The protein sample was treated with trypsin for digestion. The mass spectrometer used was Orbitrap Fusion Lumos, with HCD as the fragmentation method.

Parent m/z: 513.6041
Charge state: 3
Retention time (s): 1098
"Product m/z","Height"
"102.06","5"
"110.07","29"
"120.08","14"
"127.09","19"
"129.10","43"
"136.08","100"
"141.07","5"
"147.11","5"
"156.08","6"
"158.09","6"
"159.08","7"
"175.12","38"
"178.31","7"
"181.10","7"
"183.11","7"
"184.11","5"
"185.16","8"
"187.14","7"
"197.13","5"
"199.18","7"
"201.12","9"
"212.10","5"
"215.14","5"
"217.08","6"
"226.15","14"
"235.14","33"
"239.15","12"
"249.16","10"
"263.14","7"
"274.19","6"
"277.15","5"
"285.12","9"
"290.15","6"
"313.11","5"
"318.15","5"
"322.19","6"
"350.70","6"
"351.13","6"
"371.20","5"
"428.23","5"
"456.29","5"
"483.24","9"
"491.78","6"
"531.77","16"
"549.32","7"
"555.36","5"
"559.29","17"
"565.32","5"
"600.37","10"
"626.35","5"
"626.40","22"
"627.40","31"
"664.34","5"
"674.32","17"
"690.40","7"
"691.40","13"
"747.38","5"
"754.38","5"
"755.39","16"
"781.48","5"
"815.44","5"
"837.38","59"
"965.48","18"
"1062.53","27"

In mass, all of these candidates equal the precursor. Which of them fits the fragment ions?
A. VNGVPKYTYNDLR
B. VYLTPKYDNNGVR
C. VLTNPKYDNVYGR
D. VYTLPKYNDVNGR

B, that is, VYLTPKYDNNGVR.

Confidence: very strong
Fragment ions: 175.12 (y1 +R) | 274.19 (y2 +V) | 559.29 (y5 +NNG) | 674.32 (y6 +D) | 837.38 (y7 +Y) | 965.48 (y8 +K) | 483.24 (y8^2) | 1062.53 (y9 +P) | 531.77 (y9^2) | 263.14 (b2 +VY) | 158.09 (y1-NH3) | 428.23 (y4-NH3) | 235.14 (a2) | 187.14 (LT-CO internal) | 197.13 (LT-H2O internal) | 215.14 (LT internal) | 226.15 (PK internal) | 249.16 (YL-CO internal) | 277.15 (YL internal) | 136.08 (Y immonium)